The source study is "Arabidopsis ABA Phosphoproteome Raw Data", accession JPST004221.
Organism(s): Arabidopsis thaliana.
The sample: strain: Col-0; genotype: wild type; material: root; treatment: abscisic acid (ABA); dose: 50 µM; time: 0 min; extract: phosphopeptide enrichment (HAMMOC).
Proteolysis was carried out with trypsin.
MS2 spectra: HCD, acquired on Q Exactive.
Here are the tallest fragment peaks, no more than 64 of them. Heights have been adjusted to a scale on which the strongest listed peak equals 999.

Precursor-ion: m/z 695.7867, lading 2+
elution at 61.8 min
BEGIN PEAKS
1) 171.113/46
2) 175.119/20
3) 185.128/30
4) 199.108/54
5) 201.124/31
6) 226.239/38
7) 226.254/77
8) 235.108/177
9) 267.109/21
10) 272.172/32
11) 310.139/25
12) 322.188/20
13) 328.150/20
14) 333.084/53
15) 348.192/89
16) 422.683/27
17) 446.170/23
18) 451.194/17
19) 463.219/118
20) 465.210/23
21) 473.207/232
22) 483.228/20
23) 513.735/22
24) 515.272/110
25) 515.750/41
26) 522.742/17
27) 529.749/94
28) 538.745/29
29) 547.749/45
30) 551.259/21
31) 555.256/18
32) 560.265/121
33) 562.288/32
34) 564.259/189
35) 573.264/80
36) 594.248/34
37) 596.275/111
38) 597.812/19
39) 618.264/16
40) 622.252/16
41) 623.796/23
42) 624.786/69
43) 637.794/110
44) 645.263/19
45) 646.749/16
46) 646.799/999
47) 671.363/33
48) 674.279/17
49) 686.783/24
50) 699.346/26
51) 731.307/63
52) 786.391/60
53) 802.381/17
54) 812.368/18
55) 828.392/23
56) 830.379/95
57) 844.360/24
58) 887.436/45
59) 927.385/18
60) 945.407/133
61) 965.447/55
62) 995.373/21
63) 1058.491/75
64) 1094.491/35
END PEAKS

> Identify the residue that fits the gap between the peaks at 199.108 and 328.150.
The peaks are 129.042 apart, matching glutamate (E) with residue mass 129.043.

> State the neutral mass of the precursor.
Take the m/z, subtract 1.00728, multiply what remains by 2, and you get 1389.559 Da.

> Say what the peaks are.
y2 = 333.084; y3 = 446.170; y10++ = 645.263; b2 = 199.108; b3 = 328.150; b4 = 465.210; b5 = 594.248; b6 = 731.307; b7 = 830.379; b8 = 945.407; b8++ = 473.207; b9 = 1058.491; b9++ = 529.749; y2-H3PO4 = 235.108; y3-H3PO4 = 348.192; y4-H3PO4 = 463.219; y5-H3PO4 = 562.288; y6-H3PO4 = 699.346; y7-H3PO4 = 828.392; y8-H3PO4 = 965.447; y8-H3PO4++ = 483.228; y9-H3PO4 = 1094.491; y9-H3PO4++ = 547.749; y10-H3PO4++ = 596.275; b3-H2O = 310.139; b7-H2O = 812.368; b10-H3PO4++ = 564.259; a2 = 171.113; a7 = 802.381; p-H3PO4++ = 646.799; p-H2O++ = 686.783; int EH = 267.109

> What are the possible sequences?
#1 TPEHEHVDIS(+79.97)F, 99%

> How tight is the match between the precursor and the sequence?
The calculated value is m/z 695.7874, and the resulting error is -1.0 ppm.